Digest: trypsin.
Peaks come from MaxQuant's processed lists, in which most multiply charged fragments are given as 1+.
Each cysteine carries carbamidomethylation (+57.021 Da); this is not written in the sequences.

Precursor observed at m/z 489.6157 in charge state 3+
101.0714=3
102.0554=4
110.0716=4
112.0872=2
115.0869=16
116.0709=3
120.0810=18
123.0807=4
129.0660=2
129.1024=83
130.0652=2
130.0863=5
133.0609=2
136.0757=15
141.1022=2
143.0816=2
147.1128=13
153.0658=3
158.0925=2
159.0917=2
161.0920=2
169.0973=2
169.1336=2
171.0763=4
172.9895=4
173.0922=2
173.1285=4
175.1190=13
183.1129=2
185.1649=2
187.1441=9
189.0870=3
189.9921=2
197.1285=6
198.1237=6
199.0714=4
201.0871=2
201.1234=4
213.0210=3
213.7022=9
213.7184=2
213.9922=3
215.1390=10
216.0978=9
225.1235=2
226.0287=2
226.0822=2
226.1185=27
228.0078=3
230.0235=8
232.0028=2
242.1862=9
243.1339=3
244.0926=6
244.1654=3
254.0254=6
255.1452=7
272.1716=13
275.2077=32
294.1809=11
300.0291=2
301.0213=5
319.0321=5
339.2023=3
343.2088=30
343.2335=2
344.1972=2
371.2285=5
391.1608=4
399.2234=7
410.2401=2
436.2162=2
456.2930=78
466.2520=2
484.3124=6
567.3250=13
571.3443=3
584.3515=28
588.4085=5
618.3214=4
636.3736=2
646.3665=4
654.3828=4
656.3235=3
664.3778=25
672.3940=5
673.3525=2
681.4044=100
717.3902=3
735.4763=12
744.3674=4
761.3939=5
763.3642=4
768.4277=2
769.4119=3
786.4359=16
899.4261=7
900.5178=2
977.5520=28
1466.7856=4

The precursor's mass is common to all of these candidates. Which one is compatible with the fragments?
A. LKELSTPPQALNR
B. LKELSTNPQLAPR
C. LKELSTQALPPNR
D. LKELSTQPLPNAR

Final answer: B, LKELSTNPQLAPR. Matched ions (b and y): 6 for A, 12 for B, 6 for C and 6 for D.

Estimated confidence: very strong, 98%
Assignments:
101.07  imm Q
102.06  imm E
112.09  imm R-NH3
141.10  internal-AP-CO
158.09  y1-NH3
161.09  internal-ST-CO
169.10  internal-AP
171.08  internal-ST-H2O
173.13  internal-LS-CO
175.12  y1
183.11  internal-LS-H2O
189.09  internal-ST
198.12  internal-PQ-CO
201.12  internal-LS
215.14  internal-EL-CO
216.10  internal-TN
225.12  internal-EL-H2O
226.12  internal-PQ
242.19  b2
243.13  internal-EL
255.15  y2-NH3
272.17  y2
339.20  internal-PQL
343.21  y3
343.23  a3
371.23  b3
410.24  internal-PQLA
456.29  y4
484.31  b4
567.33  y5-NH3
571.34  b5
584.35  y5
654.38  b6-H2O
664.38  y6-NH3
672.39  b6
681.40  y6
768.43  b7-H2O
769.41  b7-NH3
786.44  b7